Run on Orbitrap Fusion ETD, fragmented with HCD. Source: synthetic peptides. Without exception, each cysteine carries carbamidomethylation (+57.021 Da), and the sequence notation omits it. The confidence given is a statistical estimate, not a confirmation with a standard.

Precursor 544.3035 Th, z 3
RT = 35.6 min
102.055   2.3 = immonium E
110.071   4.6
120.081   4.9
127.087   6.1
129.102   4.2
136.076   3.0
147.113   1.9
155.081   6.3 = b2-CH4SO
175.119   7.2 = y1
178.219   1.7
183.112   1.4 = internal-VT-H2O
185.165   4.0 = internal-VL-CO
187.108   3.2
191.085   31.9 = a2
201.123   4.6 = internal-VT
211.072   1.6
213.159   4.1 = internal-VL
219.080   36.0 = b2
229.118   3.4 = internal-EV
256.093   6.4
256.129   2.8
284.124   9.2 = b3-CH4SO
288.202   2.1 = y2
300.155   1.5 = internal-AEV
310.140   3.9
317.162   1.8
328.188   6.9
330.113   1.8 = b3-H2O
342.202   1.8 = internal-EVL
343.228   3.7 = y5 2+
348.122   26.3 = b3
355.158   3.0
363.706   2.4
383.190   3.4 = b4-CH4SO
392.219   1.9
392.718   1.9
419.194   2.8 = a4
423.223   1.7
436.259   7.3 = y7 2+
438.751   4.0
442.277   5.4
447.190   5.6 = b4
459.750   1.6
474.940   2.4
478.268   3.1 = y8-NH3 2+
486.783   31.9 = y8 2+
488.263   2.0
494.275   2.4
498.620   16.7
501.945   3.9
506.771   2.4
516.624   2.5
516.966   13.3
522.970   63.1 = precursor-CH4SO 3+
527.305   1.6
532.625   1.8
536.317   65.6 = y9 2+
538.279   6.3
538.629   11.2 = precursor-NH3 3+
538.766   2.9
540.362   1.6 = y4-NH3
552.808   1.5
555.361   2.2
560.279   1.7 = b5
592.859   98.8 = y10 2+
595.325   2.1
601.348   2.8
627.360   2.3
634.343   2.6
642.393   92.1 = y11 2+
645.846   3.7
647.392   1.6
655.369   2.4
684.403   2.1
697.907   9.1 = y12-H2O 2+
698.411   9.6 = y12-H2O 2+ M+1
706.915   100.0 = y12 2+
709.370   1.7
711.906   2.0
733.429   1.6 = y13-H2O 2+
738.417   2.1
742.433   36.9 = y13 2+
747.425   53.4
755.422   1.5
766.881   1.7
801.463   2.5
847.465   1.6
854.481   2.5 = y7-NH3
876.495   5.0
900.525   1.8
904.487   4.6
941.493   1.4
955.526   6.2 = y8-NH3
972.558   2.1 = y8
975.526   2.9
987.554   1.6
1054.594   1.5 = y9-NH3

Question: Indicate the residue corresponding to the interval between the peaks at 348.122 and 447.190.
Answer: The spacing comes out at 99.068. That corresponds to valine (V), residue mass 99.068.

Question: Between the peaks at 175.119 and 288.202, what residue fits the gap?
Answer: gap=113.083; residue=leucine or isoleucine (L/I); residue mass=113.084

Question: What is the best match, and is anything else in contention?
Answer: M(+15.99)AEVLVTGEQLRLR (firm, 99%)

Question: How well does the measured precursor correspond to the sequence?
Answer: Against the calculated m/z of 544.3030, the error is +0.9 ppm.

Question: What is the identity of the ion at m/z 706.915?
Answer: Assignment for m/z 706.915: y12 2+, i.e. the last 12 residues (EVLVTGEQLRLR), charge 2+.

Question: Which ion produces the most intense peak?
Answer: m/z 706.915: y12 2+, the last 12 residues (EVLVTGEQLRLR), charge 2+.